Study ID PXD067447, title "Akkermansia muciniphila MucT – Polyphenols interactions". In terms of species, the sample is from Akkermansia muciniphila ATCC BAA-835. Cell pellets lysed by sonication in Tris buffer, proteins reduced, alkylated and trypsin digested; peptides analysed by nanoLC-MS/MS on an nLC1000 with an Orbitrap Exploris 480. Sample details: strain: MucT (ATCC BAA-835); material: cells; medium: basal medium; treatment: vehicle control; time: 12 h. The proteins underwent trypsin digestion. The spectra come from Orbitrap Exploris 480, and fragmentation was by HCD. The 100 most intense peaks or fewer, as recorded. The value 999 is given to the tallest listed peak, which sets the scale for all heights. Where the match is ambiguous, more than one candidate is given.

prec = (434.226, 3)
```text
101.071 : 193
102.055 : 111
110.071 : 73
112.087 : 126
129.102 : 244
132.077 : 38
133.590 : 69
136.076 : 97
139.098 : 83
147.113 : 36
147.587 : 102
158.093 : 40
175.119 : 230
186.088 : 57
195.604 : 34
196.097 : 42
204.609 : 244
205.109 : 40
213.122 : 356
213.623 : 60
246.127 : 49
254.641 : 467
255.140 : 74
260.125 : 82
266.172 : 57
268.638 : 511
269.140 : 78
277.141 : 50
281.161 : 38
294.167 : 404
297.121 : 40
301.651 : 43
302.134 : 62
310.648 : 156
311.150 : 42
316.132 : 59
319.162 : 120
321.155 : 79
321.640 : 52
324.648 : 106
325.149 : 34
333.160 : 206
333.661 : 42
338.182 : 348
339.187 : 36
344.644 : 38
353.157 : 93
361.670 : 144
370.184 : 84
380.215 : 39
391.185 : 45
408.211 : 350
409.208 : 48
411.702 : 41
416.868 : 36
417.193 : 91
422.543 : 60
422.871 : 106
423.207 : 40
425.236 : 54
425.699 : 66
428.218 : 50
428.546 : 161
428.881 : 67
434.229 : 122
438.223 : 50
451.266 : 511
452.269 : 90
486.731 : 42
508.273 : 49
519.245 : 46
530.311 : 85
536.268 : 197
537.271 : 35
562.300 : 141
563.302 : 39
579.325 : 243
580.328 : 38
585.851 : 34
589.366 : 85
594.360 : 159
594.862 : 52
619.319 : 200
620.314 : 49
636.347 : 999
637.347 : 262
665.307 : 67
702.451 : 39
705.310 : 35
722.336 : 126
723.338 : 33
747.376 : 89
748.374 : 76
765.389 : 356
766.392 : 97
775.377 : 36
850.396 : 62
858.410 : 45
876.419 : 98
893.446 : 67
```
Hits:
#1 RHNQEGQLYR (0.90)
PTMs: none | Molecular formula: C54H85N21O17 | Share of listed intensity explained: 71% | Protein match: Hyalurononglucosaminidase (Amuc_0052, B2ULA9) | Location: 544-553 | Organism: Akkermansia muciniphila | Precursor neutral mass: 1299.656 Da | Residues the ladder does not order: R1-H2
Interpreted peaks: 636.35 = y5, 451.27 = y3, 268.64 = b4(2+), 294.17 = b2, 765.39 = y6, 408.21 = b3, 338.18 = y2, 637.35 = y5+i, 204.61 = b3(2+), 579.33 = y4, 175.12 = y1, 333.16 = b5(2+), 619.32 = y5-17, 536.27 = b4, 101.07 = imm(Q), 428.55 = parent-17(3+), 361.67 = b6(2+), 562.30 = y4-17, 112.09 = imm(R-17), 722.34 = b6, 102.06 = imm(E), 324.65 = b5-17(2+), 147.59 = b2(2+), 876.42 = y7-17, 136.08 = imm(Y), 766.39 = y6+i, 353.16 = b6-17(2+), 452.27 = y3+i, 747.38 = y6-18, 260.13 = b4-17(2+), 321.16 = y2-17, 269.14 = b4(2+)+i, 748.37 = y6-18+i, 110.07 = imm(H), 665.31 = b5, 893.45 = y7, 428.88 = parent-17(3+)+i, 425.70 = b7(2+), 850.40 = b7, 266.17 = a2, 186.09 = internal-GQ, 438.22 = y7-18(2+), 277.14 = b2-17, 428.22 = parent-18(3+), 508.27 = a4, 519.25 = b4-17, 391.19 = b3-17, 333.66 = b5(2+)+i, 196.10 = b3-17(2+), 205.11 = b3(2+)+i, 158.09 = y1-17, 380.22 = a3, 563.30 = y4-17+i, 580.33 = y4+i, 339.19 = y2+i, 705.31 = b6-17, 537.27 = b4+i, 195.60 = b3-18(2+), 325.15 = b5-17(2+)+i, 723.34 = b6+i